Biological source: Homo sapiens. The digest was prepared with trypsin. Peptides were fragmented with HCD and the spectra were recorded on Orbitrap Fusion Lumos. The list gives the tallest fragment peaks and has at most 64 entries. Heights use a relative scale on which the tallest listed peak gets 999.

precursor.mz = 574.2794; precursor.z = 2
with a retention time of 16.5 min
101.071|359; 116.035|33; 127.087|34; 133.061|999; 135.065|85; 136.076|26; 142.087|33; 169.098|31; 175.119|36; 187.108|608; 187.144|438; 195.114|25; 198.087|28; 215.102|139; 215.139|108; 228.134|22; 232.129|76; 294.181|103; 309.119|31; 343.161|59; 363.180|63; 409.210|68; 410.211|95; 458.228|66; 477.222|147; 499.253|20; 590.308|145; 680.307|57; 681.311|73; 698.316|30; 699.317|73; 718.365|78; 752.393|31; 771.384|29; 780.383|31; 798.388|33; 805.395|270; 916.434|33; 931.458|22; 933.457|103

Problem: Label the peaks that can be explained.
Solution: 101.071: immonium Q, 175.119: y1, 187.108: a2, 215.102: b2, 343.161: b3, 363.180: y3, 458.228: y8-H2O++, 477.222: y4, 590.308: y5, 718.365: y6, 805.395: y7, 933.457: y8

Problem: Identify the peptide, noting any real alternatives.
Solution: DVQSQLNMGR
Estimated confidence: 99%
Could also be: none found